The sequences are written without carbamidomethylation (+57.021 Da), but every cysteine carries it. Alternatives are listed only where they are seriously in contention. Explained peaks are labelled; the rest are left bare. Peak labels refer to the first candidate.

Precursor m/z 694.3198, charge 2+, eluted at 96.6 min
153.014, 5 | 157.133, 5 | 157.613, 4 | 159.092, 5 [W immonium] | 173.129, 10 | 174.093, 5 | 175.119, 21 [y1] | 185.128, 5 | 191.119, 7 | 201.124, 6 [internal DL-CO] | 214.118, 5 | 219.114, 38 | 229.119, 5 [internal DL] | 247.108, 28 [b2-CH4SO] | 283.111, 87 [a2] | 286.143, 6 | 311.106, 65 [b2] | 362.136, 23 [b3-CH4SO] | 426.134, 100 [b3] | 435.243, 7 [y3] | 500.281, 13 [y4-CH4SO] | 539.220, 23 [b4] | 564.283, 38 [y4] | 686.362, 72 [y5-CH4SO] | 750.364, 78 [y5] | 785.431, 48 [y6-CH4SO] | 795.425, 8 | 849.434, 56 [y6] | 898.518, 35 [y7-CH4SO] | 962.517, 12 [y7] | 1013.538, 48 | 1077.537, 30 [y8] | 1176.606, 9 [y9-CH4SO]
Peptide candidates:
* M[+15.9949]YDLVWEM[+15.9949]LR | very strong, 99%
PTMs: oxidation on M1 and oxidation on M8
Formula: C62H94N14O18S2
Calculated monoisotopic mass: 1386.6312 Da
Precursor mass error: -4.4 ppm
Share of listed intensity explained: 84%
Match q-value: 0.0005
Source protein: Limiting CO2-inducible protein B/C beta carbonyic anhydrase domain-containing protein (THAPSDRAFT_1093, B8BPY6)
Measured neutral mass: 1386.625 Da

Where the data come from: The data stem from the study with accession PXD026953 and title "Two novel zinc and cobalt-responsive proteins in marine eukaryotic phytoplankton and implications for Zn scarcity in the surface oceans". Experimental condition: organism: Thalassiosira pseudonana; strain: CCMP1335; material: whole cells; treatment: cobalt added (no zinc); time: log phase; medium: EDTA-buffered trace metal seawater medium. Digest: trypsin. Instrument: Q Exactive.